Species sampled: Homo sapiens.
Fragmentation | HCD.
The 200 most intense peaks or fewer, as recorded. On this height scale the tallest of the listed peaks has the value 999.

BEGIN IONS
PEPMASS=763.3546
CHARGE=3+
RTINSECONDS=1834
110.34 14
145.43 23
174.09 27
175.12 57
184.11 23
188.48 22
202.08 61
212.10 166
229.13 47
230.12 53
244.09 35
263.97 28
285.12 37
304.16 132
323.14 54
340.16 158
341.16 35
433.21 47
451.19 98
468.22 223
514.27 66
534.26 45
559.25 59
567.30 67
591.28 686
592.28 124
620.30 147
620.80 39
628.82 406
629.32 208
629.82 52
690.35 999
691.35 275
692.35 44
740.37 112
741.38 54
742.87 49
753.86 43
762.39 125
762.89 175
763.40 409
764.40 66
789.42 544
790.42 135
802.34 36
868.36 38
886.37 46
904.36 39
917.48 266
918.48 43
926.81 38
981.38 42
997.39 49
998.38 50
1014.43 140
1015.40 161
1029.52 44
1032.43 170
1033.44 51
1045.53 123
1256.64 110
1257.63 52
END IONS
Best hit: NSTQQNETEPNQQVVGTEER 0.99
PTMs: none; Precursor error: +4.7 ppm; Taxon: Homo sapiens; Neutral mass: 2287.042 Da; Order not shown by the fragments: N1-S2, T3-Q5, N6-E7, T8-E9, P10-N11
Peak identities: 175.12 y1 +R, 304.16 y2 +E, 433.21 y3 +E, 534.26 y4 +T, 591.28 y5 +G, 690.35 y6 +V, 789.42 y7 +V, 917.48 y8 +Q, 1045.53 y9 +Q, 1256.64 y11 +PN, 628.82 y11++, 202.08 b2 +NS, 559.25 b5 +TQQ, 802.34 b7 +NE, 1032.43 b9 +TE, 514.27 y9-H2O++, 620.30 y11-NH3++, 285.12 b3-H2O, 886.37 b8-NH3, 1014.43 b9-H2O, 1015.40 b9-NH3, 174.09 a2, 184.11 internal PN-CO, 212.10 internal PN, 230.12 internal TQ, 340.16 internal PNQ, 468.22 internal PNQQ, 592.28 y5 isotope, 620.80 y11-NH3++ isotope, 629.32 y11++ isotope, 629.82 y11++ 2nd isotope, 691.35 y6 isotope, 692.35 y6 2nd isotope, 790.42 y7 isotope, 918.48 y8 isotope, 1033.44 b9 isotope